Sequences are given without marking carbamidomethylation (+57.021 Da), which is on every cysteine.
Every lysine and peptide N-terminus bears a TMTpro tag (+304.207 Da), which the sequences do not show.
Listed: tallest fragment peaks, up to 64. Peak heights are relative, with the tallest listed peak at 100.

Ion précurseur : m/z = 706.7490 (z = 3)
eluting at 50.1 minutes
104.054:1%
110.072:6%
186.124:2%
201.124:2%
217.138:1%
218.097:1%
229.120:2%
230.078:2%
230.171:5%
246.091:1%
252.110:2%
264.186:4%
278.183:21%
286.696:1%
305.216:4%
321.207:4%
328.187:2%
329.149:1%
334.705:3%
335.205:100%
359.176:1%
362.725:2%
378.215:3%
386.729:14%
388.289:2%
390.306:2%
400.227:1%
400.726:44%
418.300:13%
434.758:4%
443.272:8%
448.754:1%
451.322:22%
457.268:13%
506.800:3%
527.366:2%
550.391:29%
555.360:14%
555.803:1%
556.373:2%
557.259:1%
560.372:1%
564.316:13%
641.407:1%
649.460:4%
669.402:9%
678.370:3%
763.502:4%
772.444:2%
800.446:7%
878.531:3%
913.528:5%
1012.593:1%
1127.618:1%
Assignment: LHNMIVDLDNVVK
ID confidence: almost certain
Not ruled out: none in contention
Formula: C82[13C]14H162N20[15N]4O26S
Calculated mass: 2117.2164 Da
Error: +4.1 ppm
Share of listed intensity explained: 86%
Cleavages seen: 12 of 12
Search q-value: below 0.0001
Observed mass: 2117.225 Da
Stretches of unproven order: none
Fragment annotation:
ion	m/z
immonium M	104.05
immonium H	110.07
internal DL-CO	201.12
internal NM-CO	218.10
internal DL	229.12
internal DN	230.08
internal NM	246.09
internal HN	252.11
b2++	278.18
tag ion	305.22
internal IVD	328.19
internal DNV	329.15
b3++	335.21
internal NMI	359.18
a1	390.31
b4++	400.73
b1	418.30
b5-NH3++	448.75
y1	451.32
b5++	457.27
b6++	506.80
a2	527.37
y2	550.39
b2	555.36
b7-NH3++	555.80
b7++	564.32
a3	641.41
y3	649.46
b3	669.40
b9++	678.37
y4	763.50
a4	772.44
b4	800.45
y5	878.53
b5	913.53
b6	1012.59
b7	1127.62

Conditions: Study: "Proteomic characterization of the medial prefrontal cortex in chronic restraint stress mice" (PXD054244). Species sampled: Mus musculus. Conditions of this sample: material: medial prefrontal cortex. Digestion enzyme: trypsin. Measurements were performed with Orbitrap Fusion Lumos as the instrument.